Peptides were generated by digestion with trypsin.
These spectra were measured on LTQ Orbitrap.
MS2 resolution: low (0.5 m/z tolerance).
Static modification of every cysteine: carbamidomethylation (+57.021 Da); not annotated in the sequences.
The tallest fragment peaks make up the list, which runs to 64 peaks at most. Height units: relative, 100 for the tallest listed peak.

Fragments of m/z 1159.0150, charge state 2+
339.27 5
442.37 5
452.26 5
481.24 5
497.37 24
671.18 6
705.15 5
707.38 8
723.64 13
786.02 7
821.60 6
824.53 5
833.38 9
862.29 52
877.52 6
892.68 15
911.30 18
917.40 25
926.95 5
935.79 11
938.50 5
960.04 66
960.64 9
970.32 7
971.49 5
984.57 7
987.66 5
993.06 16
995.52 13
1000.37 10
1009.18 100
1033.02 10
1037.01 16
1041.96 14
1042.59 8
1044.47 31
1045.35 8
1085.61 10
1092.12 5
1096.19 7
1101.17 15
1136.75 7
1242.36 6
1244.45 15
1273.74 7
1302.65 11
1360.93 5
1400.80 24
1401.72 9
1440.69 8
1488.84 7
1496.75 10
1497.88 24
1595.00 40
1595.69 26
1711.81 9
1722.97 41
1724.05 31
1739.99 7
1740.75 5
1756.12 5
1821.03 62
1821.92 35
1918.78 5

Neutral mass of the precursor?
Multiplying (m/z − 1.00728) by 2 gives a neutral mass of 2316.015 Da.

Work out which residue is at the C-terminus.
E = glutamate.

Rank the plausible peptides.
SAAAPVPEPGS(+79.97)AERPIELDDSE, probability 99%

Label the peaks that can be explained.
1009.18 is y18++; 1821.03 is y16; 1722.97 is y16-H3PO4; 1595.00 is y14; 1821.92 is y16 isotope; 1044.47 is b11 or y19++; 917.40 is y8; 1497.88 is y13 or b15; 497.37 is b6; 1400.80 is b14; 911.30 is y16++; 993.06 is b20-H3PO4++; 995.52 is y19-H3PO4++; 723.64 is b8; 935.79 is b19-H3PO4++; 1302.65 is b14-H3PO4; 1496.75 is y14-H3PO4; 1000.37 is y18-H2O++; 1085.61 is b21++; 1401.72 is b14 isotope; 1440.69 is y12; 707.38 is y6; 1739.99 is b17; 1273.74 is y11; 877.52 is b10; 821.60 is b17-H3PO4++

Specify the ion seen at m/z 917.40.
m/z 917.40 is identified as y8, representing the last 8 residues (PIELDDSE), charge 1+.

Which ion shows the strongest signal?
The signal at m/z 1009.18 is annotated y18++: the last 18 residues (PVPEPGSAERPIELDDSE), charge 2+.